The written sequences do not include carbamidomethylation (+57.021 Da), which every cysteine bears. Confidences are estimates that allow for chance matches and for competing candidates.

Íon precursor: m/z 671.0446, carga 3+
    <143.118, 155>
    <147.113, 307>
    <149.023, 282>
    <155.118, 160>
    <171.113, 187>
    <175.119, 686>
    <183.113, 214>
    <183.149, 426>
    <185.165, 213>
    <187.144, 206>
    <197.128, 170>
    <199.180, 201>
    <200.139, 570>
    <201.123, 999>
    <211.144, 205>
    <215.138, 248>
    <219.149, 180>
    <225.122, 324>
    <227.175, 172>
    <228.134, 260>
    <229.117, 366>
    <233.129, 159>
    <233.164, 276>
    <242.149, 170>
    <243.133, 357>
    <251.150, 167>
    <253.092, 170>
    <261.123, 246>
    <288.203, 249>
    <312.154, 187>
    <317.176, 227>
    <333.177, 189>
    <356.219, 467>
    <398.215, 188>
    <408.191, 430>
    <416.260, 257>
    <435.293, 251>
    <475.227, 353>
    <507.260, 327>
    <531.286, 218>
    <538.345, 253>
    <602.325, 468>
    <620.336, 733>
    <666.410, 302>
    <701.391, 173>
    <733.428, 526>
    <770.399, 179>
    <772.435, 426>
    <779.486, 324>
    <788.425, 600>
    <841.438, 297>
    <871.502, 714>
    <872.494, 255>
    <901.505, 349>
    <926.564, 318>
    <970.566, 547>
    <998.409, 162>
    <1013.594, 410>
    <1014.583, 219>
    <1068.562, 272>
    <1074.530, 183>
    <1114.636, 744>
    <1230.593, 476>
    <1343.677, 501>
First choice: LPYFVIPIGGLACLVNHK, probability 90%
Modified residues: only the fixed ones
Molecular formula: C96H151N23O22S
Calculated mass: 2010.1125 Da
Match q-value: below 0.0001
Observed mass: 2010.112 Da
Order taken from the database: L1-P2, Y3-I6, P7-I8, G9-L11, C13-V15, N16-H17
Peaks accounted for: y1 (147.113), a2 (183.149), b2 (211.144), y3 (398.215), b6 (733.428), y6 (770.399), y7 (841.438), y10 (1068.562)

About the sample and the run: Organism of origin: Schistosoma mansoni. Recorded for this sample: material: male head; time: adult, 45 days after mouse infection; sex: male. Proteolysis: trypsin.